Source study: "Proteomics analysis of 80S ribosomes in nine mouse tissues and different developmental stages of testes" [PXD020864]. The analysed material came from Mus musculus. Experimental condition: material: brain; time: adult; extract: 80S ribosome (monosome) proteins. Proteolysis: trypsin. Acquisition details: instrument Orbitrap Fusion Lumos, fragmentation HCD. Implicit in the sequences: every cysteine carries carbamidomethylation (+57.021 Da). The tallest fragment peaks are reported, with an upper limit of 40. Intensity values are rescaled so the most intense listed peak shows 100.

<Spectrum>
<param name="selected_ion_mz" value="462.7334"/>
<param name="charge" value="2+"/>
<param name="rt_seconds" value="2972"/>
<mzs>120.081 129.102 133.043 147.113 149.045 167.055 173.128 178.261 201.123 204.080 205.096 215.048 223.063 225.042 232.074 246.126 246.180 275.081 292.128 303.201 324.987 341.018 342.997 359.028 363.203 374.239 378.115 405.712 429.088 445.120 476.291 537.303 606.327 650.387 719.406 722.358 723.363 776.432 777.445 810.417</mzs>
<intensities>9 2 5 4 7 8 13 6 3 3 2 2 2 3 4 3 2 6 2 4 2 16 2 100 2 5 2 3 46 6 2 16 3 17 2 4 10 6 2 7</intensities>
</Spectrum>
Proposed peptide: CNLLYNK [80%]; else something else [20%]
Identified fragments:
129.10	y1-H2O
133.04	a1
147.11	y1
275.08	b2
537.30	y4
650.39	y5